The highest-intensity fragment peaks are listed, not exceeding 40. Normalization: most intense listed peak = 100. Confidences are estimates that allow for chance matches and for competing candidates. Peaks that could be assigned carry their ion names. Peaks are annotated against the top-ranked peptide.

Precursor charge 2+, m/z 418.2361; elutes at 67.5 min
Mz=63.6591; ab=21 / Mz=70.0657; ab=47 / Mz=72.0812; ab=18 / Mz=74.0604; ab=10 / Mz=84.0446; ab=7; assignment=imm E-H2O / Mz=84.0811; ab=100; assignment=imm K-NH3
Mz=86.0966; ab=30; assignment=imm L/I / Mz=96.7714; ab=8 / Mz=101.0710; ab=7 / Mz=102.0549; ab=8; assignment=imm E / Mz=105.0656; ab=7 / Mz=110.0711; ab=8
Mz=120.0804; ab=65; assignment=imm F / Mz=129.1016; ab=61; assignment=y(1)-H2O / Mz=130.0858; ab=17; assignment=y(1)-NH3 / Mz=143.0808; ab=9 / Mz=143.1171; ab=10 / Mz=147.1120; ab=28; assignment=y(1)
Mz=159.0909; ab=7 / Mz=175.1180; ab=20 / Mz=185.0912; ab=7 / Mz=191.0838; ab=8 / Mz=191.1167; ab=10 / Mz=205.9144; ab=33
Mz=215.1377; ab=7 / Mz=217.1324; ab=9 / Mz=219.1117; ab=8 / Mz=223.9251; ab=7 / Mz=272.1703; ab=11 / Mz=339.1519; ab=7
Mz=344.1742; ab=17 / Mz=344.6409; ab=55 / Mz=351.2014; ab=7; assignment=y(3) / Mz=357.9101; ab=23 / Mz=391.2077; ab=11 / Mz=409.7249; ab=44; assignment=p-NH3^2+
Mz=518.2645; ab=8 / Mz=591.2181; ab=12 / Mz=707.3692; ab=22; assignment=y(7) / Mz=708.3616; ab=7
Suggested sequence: KGEGIGFK (fairly high)
Modified residues: none | Chemical formula: C38H62N10O11 | Explained intensity: 49% | Cleavages seen: 3 of 7 | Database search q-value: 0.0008 | Neutral mass: 834.458 Da | Order not fixed by the main ion series: G2-I5, G6-F7

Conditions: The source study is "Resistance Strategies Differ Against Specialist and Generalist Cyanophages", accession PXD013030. Recorded for this sample: organism: Synechococcus; treatment: cyanophage infection. For digestion, trypsin was used. The spectra come from Q Exactive, and fragmentation was by HCD.